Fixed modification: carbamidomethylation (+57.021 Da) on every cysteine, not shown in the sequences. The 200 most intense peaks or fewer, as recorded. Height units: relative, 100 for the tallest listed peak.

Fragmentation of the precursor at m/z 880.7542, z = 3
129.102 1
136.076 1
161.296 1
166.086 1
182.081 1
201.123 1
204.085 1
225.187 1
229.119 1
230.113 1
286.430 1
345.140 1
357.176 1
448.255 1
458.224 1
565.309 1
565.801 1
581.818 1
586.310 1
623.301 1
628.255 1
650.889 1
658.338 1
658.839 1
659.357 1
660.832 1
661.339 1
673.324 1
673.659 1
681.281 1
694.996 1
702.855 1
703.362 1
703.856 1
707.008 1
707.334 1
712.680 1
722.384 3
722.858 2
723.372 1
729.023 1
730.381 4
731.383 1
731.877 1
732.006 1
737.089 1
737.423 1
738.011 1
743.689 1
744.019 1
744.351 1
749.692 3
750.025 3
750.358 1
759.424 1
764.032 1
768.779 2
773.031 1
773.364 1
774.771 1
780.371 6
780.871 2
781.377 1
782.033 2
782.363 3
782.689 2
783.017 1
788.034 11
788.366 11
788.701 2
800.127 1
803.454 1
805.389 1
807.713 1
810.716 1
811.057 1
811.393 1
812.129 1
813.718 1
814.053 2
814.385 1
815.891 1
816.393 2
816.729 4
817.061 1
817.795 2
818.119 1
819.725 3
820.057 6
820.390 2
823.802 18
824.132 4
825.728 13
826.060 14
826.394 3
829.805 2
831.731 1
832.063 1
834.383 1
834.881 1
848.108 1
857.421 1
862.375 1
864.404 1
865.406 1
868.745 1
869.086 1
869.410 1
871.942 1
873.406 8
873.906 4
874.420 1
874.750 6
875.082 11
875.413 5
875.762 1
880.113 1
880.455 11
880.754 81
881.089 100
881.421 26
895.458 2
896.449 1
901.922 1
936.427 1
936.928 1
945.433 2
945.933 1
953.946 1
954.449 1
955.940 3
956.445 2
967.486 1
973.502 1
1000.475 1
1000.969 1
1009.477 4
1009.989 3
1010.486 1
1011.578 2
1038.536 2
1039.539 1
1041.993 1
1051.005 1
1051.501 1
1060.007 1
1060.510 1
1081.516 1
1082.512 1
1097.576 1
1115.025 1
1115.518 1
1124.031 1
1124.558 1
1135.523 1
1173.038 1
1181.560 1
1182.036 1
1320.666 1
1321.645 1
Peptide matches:
* SKRTAADKDRGEEDADGSKTQDLF: high
Modified residues: none; Chemical formula: C107H174N34O44; Theoretical neutral mass: 2639.2423 Da; Matched intensity: 60%; Cleavages seen: 15 of 23; From protein: Eukaryotic translation initiation factor 4 gamma 1 (EIF4G1, Q04637); Location: 738-761
Fragment matches: y1 = 166.086, TQD internal = 345.140, b7-NH3++ = 357.176, TQDL internal = 458.224, b10++ = 565.309, y5 = 623.301, b12++ = 658.338, b12++ iso1 = 658.839, b13++ = 722.858, b7 = 730.381, b7 iso1 = 731.383, b14++ = 780.371, b14++ iso1 = 780.871, b14++ iso2 = 781.377, b15++ = 815.891, y15++ = 834.383, y15++ iso1 = 834.881, b16-H2O++ = 864.404, b16++ = 873.406, b16++ iso1 = 873.906, precursor-H2O+++ = 874.750, precursor-NH3+++ = 875.082, precursor-NH3+++ iso1 = 875.413, precursor+++ = 880.754, precursor+++ iso1 = 881.089, precursor+++ iso2 = 881.421, y8 = 895.458, b17++ = 901.922, b18-H2O++ = 936.427, b18-H2O++ iso1 = 936.928, b18++ = 945.433, b18++ iso1 = 945.933, y17++ = 955.940, y17++ iso1 = 956.445, b9 = 973.502, b19-H2O++ = 1000.475, b19-H2O++ iso1 = 1000.969, b19++ = 1009.477, b20-H2O++ = 1051.005, b20-H2O++ iso1 = 1051.501, b20++ = 1060.007, b20++ iso1 = 1060.510, y10 = 1081.516, y10 iso1 = 1082.512, b21-H2O++ = 1115.025, b21-H2O++ iso1 = 1115.518, b21++ = 1124.031, b22-NH3++ = 1173.038, b22++ = 1181.560

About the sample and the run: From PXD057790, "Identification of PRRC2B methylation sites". This sample is of Homo sapiens origin. Sample details: strain: HEK 293T; extract: chymotrypsin digest. The protease here was chymotrypsin. Note that the data were acquired on Q Exactive with HCD fragmentation.